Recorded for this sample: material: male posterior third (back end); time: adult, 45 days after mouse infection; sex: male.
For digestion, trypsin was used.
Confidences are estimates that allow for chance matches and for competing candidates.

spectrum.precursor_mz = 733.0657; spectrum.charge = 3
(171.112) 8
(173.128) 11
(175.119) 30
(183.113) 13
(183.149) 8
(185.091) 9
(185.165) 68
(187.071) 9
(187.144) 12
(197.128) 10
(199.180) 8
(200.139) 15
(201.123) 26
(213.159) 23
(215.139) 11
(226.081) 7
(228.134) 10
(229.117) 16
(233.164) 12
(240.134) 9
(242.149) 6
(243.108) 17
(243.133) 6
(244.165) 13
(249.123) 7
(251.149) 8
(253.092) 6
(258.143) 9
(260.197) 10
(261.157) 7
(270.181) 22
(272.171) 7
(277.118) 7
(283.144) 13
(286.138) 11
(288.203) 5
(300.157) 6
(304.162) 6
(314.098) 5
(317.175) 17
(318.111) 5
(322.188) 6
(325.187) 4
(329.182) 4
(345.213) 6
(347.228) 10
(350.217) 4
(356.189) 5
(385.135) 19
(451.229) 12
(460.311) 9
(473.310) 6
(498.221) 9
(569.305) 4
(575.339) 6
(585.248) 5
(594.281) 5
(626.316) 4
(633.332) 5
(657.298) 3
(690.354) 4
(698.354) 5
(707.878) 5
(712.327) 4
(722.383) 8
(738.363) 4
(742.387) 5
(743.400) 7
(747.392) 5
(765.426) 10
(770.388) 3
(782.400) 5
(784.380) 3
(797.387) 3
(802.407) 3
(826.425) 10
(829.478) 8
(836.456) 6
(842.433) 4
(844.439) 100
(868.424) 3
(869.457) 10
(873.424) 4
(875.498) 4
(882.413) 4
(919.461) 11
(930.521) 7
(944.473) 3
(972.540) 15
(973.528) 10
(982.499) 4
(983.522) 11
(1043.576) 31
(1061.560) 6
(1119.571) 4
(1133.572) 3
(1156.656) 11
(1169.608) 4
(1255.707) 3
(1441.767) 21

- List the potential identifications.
  1) IVGLNQMGEVIAKPGDDISLK | secure, 99%

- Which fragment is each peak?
  260.197 (y2 +LK), 347.228 (y3 +S), 460.311 (y4 +I), 575.339 (y5 +D), 690.354 (y6 +D), 747.392 (y7 +G), 844.439 (y8 +P), 972.540 (y9 +K), 1043.576 (y10 +A), 1156.656 (y11 +I), 1255.707 (y12 +V), 1441.767 (y14 +GE), 213.159 (b2 +IV), 270.181 (b3 +G), 869.457 (b17²⁺), 826.425 (y8-H2O), 842.433 (y16-NH3²⁺), 185.165 (a2), 286.138 (int. GEV), 318.111 (int. MGE), 385.135 (int. PGDD), 498.221 (int. PGDDI), 585.248 (int. PGDDIS)

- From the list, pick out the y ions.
  y2, y3, y4, y5, y6, y7, y8, y9, y10, y11, y12 and y14.